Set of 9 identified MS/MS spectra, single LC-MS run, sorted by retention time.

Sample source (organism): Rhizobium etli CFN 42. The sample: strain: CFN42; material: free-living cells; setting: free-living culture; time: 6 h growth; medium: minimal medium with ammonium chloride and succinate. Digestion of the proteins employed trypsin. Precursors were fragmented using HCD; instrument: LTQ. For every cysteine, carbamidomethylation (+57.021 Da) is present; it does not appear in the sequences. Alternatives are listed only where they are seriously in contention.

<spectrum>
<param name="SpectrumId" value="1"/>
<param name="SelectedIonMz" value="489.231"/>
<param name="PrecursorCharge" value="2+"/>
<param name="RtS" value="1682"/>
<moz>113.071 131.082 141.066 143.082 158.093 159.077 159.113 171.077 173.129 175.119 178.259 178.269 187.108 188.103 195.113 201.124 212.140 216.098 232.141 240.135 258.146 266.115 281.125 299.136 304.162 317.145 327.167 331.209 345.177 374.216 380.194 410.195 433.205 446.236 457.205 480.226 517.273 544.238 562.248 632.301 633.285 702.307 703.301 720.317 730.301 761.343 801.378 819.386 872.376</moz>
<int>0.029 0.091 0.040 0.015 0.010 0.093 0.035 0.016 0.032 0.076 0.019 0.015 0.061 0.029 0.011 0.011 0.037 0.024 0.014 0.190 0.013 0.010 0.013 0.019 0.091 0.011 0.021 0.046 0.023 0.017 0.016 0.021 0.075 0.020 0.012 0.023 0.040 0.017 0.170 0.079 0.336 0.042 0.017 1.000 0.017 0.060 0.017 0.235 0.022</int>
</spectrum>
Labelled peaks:
| m/z | ion |
|---|---|
| 175.119 | y1 +R |
| 304.162 | y2 +E |
| 433.205 | y3 +E |
| 562.248 | y4 +E |
| 633.285 | y5 +A |
| 317.145 | y5^2 |
| 720.317 | y6 +S |
| 819.386 | y7 +V |
| 410.195 | y7^2 |
| 159.077 | b2 +GT |
| 258.146 | b3 +V |
| 345.177 | b4 +S |
| 158.093 | y1-NH3 |
| 544.238 | y4-H2O |
| 702.307 | y6-H2O |
| 801.378 | y7-H2O |
| 141.066 | b2-H2O |
| 240.135 | b3-H2O |
| 327.167 | b4-H2O |
| 131.082 | a2 |
| 480.226 | precursor-H2O^2 |
| 159.113 | int(VS-CO) |
| 173.129 | int(TV-CO) |
| 187.108 | int(VS) |
| 201.124 | int(TV) |
Call: GTVSAEEER
Confidence in the match: 99%
Neutral mass: 976.447 Da
Probably mixed in: NTEDADVGR, 2+, precursor 488.72. Ions: b2 216.098, y2 232.141, y3 331.209, y4 446.236, y5 517.273, y6 632.301, y7 761.343

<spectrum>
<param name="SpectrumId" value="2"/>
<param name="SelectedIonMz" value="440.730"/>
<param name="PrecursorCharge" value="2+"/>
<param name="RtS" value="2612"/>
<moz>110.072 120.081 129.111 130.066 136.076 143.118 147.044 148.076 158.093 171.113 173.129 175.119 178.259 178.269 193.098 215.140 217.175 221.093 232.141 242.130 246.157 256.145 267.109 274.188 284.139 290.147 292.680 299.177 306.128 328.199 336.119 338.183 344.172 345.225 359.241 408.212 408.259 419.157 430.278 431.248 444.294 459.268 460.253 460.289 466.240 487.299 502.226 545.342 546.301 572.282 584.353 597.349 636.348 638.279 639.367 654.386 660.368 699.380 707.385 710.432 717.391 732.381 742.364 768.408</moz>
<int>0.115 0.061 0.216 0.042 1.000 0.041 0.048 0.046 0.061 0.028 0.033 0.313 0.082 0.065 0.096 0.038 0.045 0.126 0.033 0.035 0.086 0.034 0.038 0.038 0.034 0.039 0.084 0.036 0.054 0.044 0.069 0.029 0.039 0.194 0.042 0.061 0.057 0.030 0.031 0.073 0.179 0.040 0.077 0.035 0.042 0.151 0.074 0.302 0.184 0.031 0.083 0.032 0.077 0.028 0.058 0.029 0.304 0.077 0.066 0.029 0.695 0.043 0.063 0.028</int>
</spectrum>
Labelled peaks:
| m/z | ion |
|---|---|
| 175.119 | y1 +R |
| 274.188 | y2 +V |
| 345.225 | y3 +A |
| 444.294 | y4 +V |
| 545.342 | y5 +T |
| 660.368 | y6 +D |
| 717.391 | y7 +G |
| 221.093 | b2 +YG |
| 336.119 | b3 +D |
| 158.093 | y1-NH3 |
| 328.199 | y3-NH3 |
| 699.380 | y7-H2O |
| 419.157 | b4-H2O |
| 193.098 | a2 |
| 143.118 | int(VA-CO) |
| 171.113 | int(VA) |
| 136.076 | imm(Y) |
Call: YGDTVAVR
Confidence in the match: 99%
Neutral mass: 879.445 Da

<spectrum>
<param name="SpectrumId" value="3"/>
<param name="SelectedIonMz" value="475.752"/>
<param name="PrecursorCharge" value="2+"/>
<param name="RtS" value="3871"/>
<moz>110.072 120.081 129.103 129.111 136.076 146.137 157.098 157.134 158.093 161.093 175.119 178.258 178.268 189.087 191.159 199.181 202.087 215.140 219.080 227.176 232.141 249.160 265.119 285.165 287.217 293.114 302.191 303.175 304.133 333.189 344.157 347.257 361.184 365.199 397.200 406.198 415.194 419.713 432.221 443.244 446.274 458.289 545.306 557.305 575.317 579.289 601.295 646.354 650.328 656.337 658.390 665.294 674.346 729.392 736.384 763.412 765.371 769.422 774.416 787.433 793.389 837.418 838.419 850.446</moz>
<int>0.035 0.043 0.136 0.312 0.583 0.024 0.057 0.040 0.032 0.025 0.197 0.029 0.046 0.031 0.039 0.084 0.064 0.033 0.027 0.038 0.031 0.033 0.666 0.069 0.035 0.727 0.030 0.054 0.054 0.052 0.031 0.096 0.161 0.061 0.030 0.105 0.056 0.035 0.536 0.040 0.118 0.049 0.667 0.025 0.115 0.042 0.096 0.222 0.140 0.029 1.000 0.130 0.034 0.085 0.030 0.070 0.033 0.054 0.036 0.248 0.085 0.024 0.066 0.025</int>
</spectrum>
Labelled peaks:
| m/z | ion |
|---|---|
| 175.119 | y1 +R |
| 361.184 | y3 +GE |
| 432.221 | y4 +A |
| 545.306 | y5 +I |
| 658.390 | y6 +I |
| 787.433 | y7 +E |
| 293.114 | b2 +YE |
| 406.198 | b3 +I |
| 158.093 | y1-NH3 |
| 344.157 | y3-NH3 |
| 415.194 | y4-NH3 |
| 769.422 | y7-H2O |
| 265.119 | a2 |
| 199.181 | int(II-CO) |
| 227.176 | int(II) |
| 136.076 | imm(Y) |
Call: YEIIAGER
Confidence in the match: 99%
Neutral mass: 949.489 Da

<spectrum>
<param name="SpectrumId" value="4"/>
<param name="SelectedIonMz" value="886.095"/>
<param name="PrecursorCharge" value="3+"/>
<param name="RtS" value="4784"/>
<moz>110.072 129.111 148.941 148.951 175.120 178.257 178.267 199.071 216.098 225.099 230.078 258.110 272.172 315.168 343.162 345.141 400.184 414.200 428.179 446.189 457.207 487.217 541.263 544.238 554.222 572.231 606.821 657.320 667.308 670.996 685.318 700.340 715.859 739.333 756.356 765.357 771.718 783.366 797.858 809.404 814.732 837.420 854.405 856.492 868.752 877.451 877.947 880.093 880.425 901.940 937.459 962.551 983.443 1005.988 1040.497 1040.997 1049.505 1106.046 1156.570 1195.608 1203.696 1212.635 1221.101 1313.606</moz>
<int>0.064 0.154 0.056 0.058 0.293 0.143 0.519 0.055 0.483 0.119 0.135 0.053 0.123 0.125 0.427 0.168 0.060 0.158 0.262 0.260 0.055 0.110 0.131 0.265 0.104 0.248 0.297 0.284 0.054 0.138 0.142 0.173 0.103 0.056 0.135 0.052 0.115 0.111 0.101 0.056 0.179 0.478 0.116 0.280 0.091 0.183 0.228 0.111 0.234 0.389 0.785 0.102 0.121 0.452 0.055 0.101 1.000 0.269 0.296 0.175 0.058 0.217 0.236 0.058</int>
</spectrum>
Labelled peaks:
| m/z | ion |
|---|---|
| 175.120 | y1 +R |
| 272.172 | y2 +P |
| 1212.635 | y11 |
| 606.821 | y11^2 |
| 715.859 | y13^2 +SM |
| 837.420 | y16^2 +GSV |
| 901.940 | y17^2 +E |
| 937.459 | y18^2 +A |
| 1005.988 | y19^2 +H |
| 1049.505 | y20^2 +S |
| 1106.046 | y21^2 +I |
| 1156.570 | y22^2 +T |
| 1221.101 | y23^2 +E |
| 216.098 | b2 +SQ |
| 345.141 | b3 +E |
| 446.189 | b4 +T |
| 783.366 | b7 +ISH |
| 854.405 | b8 +A |
| 983.443 | b9 +E |
| 1313.606 | b13 |
| 1195.608 | y11-NH3 |
| 1040.497 | y20-H2O^2 |
| 1040.997 | y20-NH3^2 |
| 199.071 | b2-NH3 |
| 428.179 | b4-H2O |
| 541.263 | b5-H2O |
| 765.357 | b7-H2O |
| 880.093 | precursor-H2O^3 |
| 880.425 | precursor-NH3^3 |
| 225.099 | int(SH) |
| 258.110 | int(QE) |
| 110.072 | imm(H) |
Call: SQETISHAEGSVSMPGATEEVTRPR
Confidence in the match: 99%
Neutral mass: 2655.263 Da

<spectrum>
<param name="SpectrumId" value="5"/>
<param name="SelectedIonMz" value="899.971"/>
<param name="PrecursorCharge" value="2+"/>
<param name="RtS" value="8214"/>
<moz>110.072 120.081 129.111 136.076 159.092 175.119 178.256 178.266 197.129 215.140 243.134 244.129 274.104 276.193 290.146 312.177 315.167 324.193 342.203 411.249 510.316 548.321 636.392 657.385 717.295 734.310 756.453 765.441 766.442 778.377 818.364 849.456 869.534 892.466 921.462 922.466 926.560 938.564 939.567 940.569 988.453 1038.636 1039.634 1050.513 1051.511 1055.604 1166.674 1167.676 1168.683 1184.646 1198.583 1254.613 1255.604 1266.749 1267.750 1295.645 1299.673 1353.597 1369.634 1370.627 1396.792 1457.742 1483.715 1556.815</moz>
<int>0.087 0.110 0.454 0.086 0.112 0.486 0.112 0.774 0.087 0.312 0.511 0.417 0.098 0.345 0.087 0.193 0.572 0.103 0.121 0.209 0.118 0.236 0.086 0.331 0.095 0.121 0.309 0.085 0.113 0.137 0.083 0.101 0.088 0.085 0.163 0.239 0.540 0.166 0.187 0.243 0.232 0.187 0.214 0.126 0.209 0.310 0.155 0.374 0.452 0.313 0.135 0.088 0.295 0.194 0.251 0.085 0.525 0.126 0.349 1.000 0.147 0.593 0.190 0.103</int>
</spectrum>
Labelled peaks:
| m/z | ion |
|---|---|
| 175.119 | y1 +R |
| 312.177 | y2 +H |
| 411.249 | y3 +V |
| 510.316 | y4 +V |
| 657.385 | y5 +F |
| 756.453 | y6 +V |
| 869.534 | y7 +L |
| 926.560 | y8 +G |
| 1055.604 | y9 +E |
| 1184.646 | y10 +E |
| 1299.673 | y11 +D |
| 1457.742 | y13 +SA |
| 1556.815 | y14 +V |
| 243.134 | b2 +EL |
| 342.203 | b3 +V |
| 324.193 | b3-H2O |
| 215.140 | a2 |
| 274.104 | int(SAD) |
| 110.072 | imm(H) |
| 120.081 | imm(F) |
Call: ELVSADEEGLVFVVHR
Confidence in the match: 99%
Neutral mass: 1797.927 Da

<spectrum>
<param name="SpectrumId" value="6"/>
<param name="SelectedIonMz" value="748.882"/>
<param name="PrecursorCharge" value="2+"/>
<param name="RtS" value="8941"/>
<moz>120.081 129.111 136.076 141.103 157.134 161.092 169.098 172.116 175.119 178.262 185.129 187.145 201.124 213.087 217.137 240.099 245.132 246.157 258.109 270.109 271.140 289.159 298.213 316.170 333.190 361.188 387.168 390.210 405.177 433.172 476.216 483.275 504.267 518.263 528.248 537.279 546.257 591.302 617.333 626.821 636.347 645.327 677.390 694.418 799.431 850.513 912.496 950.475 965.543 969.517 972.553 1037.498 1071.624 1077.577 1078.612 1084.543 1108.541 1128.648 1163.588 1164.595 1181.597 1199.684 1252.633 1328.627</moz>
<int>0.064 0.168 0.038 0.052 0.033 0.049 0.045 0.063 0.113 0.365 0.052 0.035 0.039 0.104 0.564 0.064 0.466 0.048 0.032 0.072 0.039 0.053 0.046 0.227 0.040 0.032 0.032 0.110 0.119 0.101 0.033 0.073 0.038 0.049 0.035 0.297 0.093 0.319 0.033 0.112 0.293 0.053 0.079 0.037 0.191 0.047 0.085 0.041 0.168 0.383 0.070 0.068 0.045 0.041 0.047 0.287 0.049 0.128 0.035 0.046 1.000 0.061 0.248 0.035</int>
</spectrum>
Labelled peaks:
| m/z | ion |
|---|---|
| 175.119 | y1 +R |
| 246.157 | y2 +A |
| 333.190 | y3 +S |
| 390.210 | y4 +G |
| 537.279 | y5 +F |
| 636.347 | y6 +V |
| 912.496 | y8 +YL |
| 969.517 | y9 +G |
| 1084.543 | y10 +D |
| 1181.597 | y11 +P |
| 591.302 | y11^2 |
| 1252.633 | y12 +A |
| 626.821 | y12^2 |
| 245.132 | b2 +ML |
| 316.170 | b3 +A |
| 528.248 | b5 +PD |
| 1163.588 | y11-H2O |
| 217.137 | a2 |
| 141.103 | int(AP-CO) |
| 157.134 | int(LA-CO) |
| 169.098 | int(AP) |
| 185.129 | int(LA) |
| 213.087 | int(PD) |
| 270.109 | int(PDG) |
| 433.172 | int(PDGY) |
| 546.257 | int(PDGYL) |
| 645.327 | int(PDGYLV) |
| 120.081 | imm(F) |
| 136.076 | imm(Y) |
| 1164.595 | y11-H2O 13C |
Call: MLAPDGYLVFGSAR
Confidence in the match: 99%
Neutral mass: 1495.749 Da

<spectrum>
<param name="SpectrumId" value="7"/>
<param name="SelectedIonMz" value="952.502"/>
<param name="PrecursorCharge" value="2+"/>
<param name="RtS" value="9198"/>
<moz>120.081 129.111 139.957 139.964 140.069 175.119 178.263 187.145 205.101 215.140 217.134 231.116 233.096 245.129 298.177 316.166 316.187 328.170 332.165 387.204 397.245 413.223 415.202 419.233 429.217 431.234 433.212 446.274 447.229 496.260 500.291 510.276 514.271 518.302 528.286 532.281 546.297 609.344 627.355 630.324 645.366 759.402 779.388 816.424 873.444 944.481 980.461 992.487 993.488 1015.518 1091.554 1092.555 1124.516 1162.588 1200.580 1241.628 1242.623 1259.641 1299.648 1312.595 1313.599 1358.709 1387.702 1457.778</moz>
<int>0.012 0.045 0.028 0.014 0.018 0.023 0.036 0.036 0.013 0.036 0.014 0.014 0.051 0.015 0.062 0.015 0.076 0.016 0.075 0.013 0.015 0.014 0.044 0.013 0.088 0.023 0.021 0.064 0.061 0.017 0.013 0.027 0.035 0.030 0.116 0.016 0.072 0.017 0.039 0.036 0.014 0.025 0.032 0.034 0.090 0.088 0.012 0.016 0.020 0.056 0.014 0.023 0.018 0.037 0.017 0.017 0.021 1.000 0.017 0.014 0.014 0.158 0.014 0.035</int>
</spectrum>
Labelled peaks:
| m/z | ion |
|---|---|
| 175.119 | y1 +R |
| 446.274 | y4 +TVA |
| 759.402 | y7 +PTD |
| 816.424 | y8 +G |
| 873.444 | y9 +G |
| 944.481 | y10 +A |
| 1015.518 | y11 +A |
| 1162.588 | y12 +F |
| 1259.641 | y13 +P |
| 630.324 | y13^2 |
| 1358.709 | y14 +V |
| 1457.778 | y15 +V |
| 215.140 | b2 +TI |
| 316.187 | b3 +T |
| 447.229 | b4 +M |
| 546.297 | b5 +V |
| 645.366 | b6 +V |
| 1241.628 | y13-H2O |
| 1242.623 | y13-NH3 |
| 298.177 | b3-H2O |
| 429.217 | b4-H2O |
| 528.286 | b5-H2O |
| 627.355 | b6-H2O |
| 187.145 | a2 |
| 419.233 | a4 |
| 518.302 | a5 |
| 205.101 | int(TM-CO) |
| 217.134 | int(PF-CO) |
| 231.116 | int(MV) |
| 233.096 | int(TM) |
| 245.129 | int(PF) |
| 316.166 | int(PFA) |
| 332.165 | int(TMV) |
| 387.204 | int(PFAA) |
| 431.234 | int(TMVV) |
| 120.081 | imm(F) |
Call: TITMVVPFAAGGPTDTVAR
Confidence in the match: 99%
Neutral mass: 1902.989 Da

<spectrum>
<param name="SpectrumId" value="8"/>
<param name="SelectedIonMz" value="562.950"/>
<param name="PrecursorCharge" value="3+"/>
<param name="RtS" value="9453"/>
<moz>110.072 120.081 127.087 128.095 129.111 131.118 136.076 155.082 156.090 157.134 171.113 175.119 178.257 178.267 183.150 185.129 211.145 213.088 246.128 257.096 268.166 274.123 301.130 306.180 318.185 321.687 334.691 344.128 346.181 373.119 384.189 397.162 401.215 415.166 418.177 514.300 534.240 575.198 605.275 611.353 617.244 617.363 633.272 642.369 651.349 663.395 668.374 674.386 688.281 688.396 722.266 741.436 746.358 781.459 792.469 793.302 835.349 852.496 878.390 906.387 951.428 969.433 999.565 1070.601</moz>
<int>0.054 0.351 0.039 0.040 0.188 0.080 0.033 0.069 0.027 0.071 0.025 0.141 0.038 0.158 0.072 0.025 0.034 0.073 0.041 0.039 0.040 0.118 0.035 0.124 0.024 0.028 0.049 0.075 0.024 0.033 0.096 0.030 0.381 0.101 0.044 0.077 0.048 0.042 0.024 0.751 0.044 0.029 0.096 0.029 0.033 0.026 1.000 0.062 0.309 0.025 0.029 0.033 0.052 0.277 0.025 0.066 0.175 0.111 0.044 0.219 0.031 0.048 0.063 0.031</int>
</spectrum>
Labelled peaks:
| m/z | ion |
|---|---|
| 175.119 | y1 +R |
| 401.215 | y3 +PE |
| 514.300 | y4 +L |
| 611.353 | y5 +P |
| 306.180 | y5^2 |
| 668.374 | y6 +G |
| 334.691 | y6^2 |
| 781.459 | y7 +I |
| 852.496 | y8 +A |
| 999.565 | y9 +F |
| 1070.601 | y10 +A |
| 274.123 | b2 +LC |
| 617.244 | b5 +PDM |
| 688.281 | b6 +A |
| 835.349 | b7 +F |
| 906.387 | b8 +A |
| 384.189 | y3-NH3 |
| 651.349 | y6-NH3 |
| 246.128 | a2 |
| 878.390 | a8 |
| 127.087 | int(GP-CO) |
| 155.082 | int(GP) |
| 157.134 | int(AI-CO) |
| 171.113 | int(IG) |
| 183.150 | int(PL-CO) |
| 185.129 | int(AI) |
| 211.145 | int(PL) |
| 213.088 | int(PD) |
| 268.166 | int(IGP) |
| 344.128 | int(PDM) |
| 373.119 | int(CPD) |
| 415.166 | int(PDMA) |
| 633.272 | int(PDMAFA) |
| 120.081 | imm(F) |
Call: LCPDMAFAIGPLPER
Confidence in the match: 99%
Neutral mass: 1685.828 Da

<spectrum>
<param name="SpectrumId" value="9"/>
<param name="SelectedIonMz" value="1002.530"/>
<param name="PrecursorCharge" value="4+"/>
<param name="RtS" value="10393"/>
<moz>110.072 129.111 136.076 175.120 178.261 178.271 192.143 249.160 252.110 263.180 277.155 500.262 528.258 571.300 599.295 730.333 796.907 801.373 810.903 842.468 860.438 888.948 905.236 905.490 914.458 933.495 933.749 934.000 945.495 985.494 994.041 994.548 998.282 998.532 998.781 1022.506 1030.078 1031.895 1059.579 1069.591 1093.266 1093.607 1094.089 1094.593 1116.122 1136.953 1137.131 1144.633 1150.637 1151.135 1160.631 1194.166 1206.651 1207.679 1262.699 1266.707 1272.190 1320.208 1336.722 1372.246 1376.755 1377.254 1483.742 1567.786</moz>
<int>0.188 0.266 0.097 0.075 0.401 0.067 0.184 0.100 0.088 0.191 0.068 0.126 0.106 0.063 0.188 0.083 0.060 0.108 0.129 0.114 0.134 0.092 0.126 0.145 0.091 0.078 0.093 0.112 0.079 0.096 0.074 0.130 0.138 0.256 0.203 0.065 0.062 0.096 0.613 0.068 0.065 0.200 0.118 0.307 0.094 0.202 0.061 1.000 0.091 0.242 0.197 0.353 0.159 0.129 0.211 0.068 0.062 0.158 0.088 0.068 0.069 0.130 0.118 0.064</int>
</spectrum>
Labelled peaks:
| m/z | ion |
|---|---|
| 175.120 | y1 +R |
| 1022.506 | y11 |
| 1567.786 | y16 |
| 1059.579 | y21^2 |
| 1116.122 | y22^2 +L |
| 1144.633 | y23^2 +G |
| 1194.166 | y24^2 +V |
| 1262.699 | y25^2 +H |
| 1320.208 | y26^2 +D |
| 1376.755 | y27^2 +L |
| 1031.895 | y31^3 |
| 1069.591 | y32^3 +I |
| 1093.266 | y33^3 +A |
| 1136.953 | y34^3 +M |
| 1160.631 | y35^3 +A |
| 933.495 | y37^4 +NH |
| 277.155 | b2 +YL |
| 528.258 | b4 +NH |
| 599.295 | b5 +A |
| 730.333 | b6 +M |
| 801.373 | b7 +A |
| 914.458 | b8 +I |
| 985.494 | b9 +A |
| 1483.742 | b14 |
| 810.903 | b15^2 +H |
| 860.438 | b16^2 +V |
| 888.948 | b17^2 +G |
| 945.495 | b18^2 +L |
| 1377.254 | b26-H2O^2 |
| 249.160 | a2 |
| 500.262 | a4 |
| 571.300 | a5 |
| 998.282 | precursor-NH3^4 |
| 252.110 | int(NH) |
| 110.072 | imm(H) |
| 136.076 | imm(Y) |
| 933.749 | y37^4 13C |
| 934.000 | y37^4 13C2 |
| 998.532 | precursor-NH3^4 13C |
| 998.781 | precursor-NH3^4 13C2 |
| 1093.607 | y33^3 13C |
Call: YLNHAMAIAAQALDHVGLPAIIRPSFTLGGTGGGIAYNR
Confidence in the match: 90%
Neutral mass: 4006.091 Da